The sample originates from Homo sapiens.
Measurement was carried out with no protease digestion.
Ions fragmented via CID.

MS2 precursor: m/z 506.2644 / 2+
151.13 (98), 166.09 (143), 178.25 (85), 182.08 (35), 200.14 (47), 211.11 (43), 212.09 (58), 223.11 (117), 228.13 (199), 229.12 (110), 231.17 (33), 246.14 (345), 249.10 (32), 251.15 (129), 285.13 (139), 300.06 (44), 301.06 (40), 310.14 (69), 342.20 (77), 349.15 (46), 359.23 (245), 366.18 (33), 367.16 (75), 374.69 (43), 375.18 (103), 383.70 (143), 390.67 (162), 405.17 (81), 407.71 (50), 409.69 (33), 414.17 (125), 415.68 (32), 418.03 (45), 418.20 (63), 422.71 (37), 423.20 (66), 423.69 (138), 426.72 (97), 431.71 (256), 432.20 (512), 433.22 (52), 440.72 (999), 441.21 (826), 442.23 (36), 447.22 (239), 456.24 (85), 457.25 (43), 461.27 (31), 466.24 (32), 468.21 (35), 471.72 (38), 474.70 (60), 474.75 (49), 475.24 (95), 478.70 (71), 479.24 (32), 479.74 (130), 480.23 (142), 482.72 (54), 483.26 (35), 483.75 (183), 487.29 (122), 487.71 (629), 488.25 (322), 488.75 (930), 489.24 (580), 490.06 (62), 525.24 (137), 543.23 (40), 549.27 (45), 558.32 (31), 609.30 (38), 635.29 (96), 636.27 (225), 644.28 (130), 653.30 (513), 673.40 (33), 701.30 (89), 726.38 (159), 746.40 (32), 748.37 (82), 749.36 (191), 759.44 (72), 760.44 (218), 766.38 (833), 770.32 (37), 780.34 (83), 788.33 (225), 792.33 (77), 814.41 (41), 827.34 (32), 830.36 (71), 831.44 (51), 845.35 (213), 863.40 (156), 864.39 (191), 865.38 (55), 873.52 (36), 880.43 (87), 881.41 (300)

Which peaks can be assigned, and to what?
b8++ at 440.72 | b7 at 766.38 | b6 at 653.30 | b8-NH3++ at 432.20 | y2 at 246.14 | b8-H2O++ at 431.71 | y3 at 359.23 | b6-NH3 at 636.27 | y2-H2O at 228.13 | b7-NH3 at 749.36 | b8-NH3 at 863.40 | b7++ at 383.70 | b5 at 525.24 | y4 at 487.29 | y2-NH3 at 229.12 | b7-NH3++ at 375.18 | b6-H2O at 635.29 | b8 at 880.43 | b7-H2O at 748.37 | y3-NH3 at 342.20 | b7-H2O++ at 374.69 | y8++ at 442.23 | y7 at 746.40 | b2-NH3 at 249.10 | y5 at 558.32

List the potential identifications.
  QHSTAQLNL	99%
Another precursor seems to contribute: HSFGGGTGSGF (2+, m/z 505.72): y1 at 166.09 | y2 at 223.11 | y3 at 310.14 | y4 at 367.16 | y5 at 468.21 | b6 at 543.23 | b7 at 644.28 | b8 at 701.30 | b9 at 788.33 | b10 at 845.35